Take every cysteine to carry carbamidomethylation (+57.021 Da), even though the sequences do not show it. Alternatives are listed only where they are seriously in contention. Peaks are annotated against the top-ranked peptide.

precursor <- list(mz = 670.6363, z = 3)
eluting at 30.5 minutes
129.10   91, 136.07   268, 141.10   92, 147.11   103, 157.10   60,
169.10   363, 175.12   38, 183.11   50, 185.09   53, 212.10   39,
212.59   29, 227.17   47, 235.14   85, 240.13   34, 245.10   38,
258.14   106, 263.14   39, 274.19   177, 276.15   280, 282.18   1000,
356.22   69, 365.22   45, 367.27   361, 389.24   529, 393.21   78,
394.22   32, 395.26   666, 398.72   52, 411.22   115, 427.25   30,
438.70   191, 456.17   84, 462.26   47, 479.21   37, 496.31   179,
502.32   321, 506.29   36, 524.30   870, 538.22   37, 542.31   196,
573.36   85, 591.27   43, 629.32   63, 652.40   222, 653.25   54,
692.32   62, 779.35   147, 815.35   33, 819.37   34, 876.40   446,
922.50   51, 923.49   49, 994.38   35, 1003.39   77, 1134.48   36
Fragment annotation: 876.40 = y8; 136.07 = Imm-Y; 438.70 = y8^2+; 274.19 = y2; 779.35 = y7; 235.14 = a2; 1003.39 = b9-18; 692.32 = y6; 591.27 = y5; 263.14 = b2; 175.12 = y1; 479.21 = b4; 1134.48 = b10
Best candidate: YVDTPNEDSIPSTSDDVR
How sure: 0.99
Runners-up: none close
Modified residues: none
Chemical formula: C83H128N22O36
Theoretical neutral mass: 2008.8862 Da
Precursor mass error: +0.5 ppm
Share of listed intensity explained: 20%
Backbone bonds with an ion: 8 of 17
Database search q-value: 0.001
Taxon: Caenorhabditis elegans
Order taken from the database: Y1-V2, D3-T4, P5-I10, S14-D16

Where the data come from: The specimen is from Caenorhabditis elegans. Protein cleavage by trypsin. The fragmentation method was HCD, and the measurements were made on Orbitrap Exploris 480.